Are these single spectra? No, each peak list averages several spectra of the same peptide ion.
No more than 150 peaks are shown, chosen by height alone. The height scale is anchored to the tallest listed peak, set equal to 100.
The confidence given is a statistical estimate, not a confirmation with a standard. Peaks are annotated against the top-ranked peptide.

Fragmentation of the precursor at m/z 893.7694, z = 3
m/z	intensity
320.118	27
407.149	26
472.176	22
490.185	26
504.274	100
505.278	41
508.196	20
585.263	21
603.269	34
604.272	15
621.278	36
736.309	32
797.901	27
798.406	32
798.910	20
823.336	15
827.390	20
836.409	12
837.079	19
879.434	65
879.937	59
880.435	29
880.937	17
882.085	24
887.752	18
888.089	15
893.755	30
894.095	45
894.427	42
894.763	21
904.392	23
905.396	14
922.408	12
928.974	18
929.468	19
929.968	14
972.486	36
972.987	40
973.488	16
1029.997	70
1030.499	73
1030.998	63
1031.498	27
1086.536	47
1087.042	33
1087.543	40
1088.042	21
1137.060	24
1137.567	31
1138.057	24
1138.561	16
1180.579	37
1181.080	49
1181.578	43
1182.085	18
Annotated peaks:
b3 320.118
b4 407.149
b5-H2O 490.185
y4 504.274
y4 iso1 505.278
b5 508.196
b6-H2O 603.269
b6-H2O iso1 604.272
b6 621.278
b7 736.309
y14++ 797.901
y14++ iso1 798.406
y14++ iso2 798.910
b8 823.336
y7 827.390
y22+++ 836.409
y15++ 879.434
y15++ iso1 879.937
y15++ iso2 880.435
y15++ iso3 880.937
p-H2O+++ 887.752
p-H2O+++ iso1 888.089
p+++ 893.755
p+++ iso1 894.095
p+++ iso2 894.427
p+++ iso3 894.763
b9-H2O 904.392
b9-H2O iso1 905.396
b9 922.408
y16++ 928.974
y16++ iso1 929.468
y16++ iso2 929.968
y17++ 972.486
y17++ iso1 972.987
y17++ iso2 973.488
y18++ 1029.997
y18++ iso1 1030.499
y18++ iso2 1030.998
y18++ iso3 1031.498
y19++ 1086.536
y19++ iso1 1087.042
y19++ iso2 1087.543
y19++ iso3 1088.042
y21++ 1180.579
y21++ iso1 1181.080
y21++ iso2 1181.578
y21++ iso3 1182.085
Matches: {"DGFSTLDSVYGQLENLIHADPPYK": "highly likely"}
Molecular formula: C121H179N29O40; Intensity explained: 89%; Backbone bonds with an ion: 11 of 23; Order taken from the database: D1-G2, G11-I17, H18-D20, P21-K24

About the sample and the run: In terms of species, the sample is from Zea mays. Fragmentation was carried out by CID.